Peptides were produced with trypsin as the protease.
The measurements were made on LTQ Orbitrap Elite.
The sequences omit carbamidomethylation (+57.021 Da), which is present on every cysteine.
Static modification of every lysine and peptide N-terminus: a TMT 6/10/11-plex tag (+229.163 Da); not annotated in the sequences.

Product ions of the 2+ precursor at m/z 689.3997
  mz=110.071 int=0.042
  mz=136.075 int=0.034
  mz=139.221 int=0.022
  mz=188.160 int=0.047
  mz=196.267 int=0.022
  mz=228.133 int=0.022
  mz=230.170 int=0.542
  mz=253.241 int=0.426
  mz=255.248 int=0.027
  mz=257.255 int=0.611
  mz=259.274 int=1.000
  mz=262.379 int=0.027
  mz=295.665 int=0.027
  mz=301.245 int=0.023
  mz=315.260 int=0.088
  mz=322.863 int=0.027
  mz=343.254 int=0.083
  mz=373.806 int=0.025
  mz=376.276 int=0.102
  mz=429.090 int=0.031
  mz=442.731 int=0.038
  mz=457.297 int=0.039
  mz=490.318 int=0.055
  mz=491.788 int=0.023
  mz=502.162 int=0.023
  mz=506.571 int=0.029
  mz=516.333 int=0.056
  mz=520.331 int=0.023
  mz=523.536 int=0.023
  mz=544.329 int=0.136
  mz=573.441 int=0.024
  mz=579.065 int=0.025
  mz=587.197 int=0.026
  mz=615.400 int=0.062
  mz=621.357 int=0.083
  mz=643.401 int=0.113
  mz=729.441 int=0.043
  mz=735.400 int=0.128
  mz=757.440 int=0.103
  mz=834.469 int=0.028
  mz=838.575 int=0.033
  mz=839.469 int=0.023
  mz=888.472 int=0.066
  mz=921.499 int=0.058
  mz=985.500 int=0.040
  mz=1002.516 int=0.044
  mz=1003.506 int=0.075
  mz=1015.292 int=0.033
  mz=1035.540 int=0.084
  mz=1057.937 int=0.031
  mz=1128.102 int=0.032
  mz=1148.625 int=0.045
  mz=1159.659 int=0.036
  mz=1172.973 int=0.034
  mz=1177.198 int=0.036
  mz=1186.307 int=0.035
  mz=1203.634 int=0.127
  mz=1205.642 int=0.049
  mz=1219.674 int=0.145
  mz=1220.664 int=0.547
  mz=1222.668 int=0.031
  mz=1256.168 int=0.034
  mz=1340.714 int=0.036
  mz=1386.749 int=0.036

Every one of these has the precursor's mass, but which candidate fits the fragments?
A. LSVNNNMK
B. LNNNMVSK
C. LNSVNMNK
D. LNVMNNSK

Select C (LNSVNMNK). Series b and y, matched ions: 8 for A, 6 for B, 14 for C and 6 for D.

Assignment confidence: very high
Fragment matches: 230.170 = intact tag, 315.260 = a1, 343.254 = b1, 376.276 = y1, 457.297 = b2, 490.318 = y2, 516.333 = a3, 544.329 = b3, 615.400 = a4, 621.357 = y3, 643.401 = b4, 729.441 = a5, 735.400 = y4, 757.440 = b5, 834.469 = y5, 888.472 = b6, 921.499 = y6, 985.500 = b7-NH3, 1002.516 = b7, 1035.540 = y7